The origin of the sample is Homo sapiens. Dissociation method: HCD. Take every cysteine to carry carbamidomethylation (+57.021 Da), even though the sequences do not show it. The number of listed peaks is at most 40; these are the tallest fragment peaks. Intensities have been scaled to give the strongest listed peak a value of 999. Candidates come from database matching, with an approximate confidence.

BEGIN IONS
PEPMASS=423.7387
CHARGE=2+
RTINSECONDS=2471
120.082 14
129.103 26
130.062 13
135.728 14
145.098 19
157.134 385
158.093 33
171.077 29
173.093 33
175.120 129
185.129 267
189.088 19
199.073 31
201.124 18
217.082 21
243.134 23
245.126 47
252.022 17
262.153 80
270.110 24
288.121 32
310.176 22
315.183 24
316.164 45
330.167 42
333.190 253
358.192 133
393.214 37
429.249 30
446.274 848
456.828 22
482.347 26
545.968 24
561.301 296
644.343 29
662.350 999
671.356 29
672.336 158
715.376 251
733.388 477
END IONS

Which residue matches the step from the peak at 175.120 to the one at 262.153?
Peak-to-peak difference 87.033; matches serine (S), residue mass 87.032.

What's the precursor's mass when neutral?
Evaluating 2 × (m/z − 1.00728) gives 845.463 Da.

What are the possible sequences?
- IATDLASR (confident, 99%)

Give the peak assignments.
internal-AT-CO	145.098
a2+	157.134
y1-NH3+	158.093
internal-AT	173.093
y1+	175.120
b2+	185.129
internal-TD-CO	189.088
internal-TD-H2O	199.073
internal-TD	217.082
y2-NH3+	245.126
y2+	262.153
internal-ATD-H2O	270.110
internal-ATD	288.121
y3-NH3+	316.164
internal-TDL	330.167
y3+	333.190
y7-H2O++	358.192
y4-NH3+	429.249
y4+	446.274
y5+	561.301
y6-H2O+	644.343
y6+	662.350
y7-H2O+	715.376
y7+	733.388

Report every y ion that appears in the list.
y1, y2, y3, y4, y5, y6 and y7.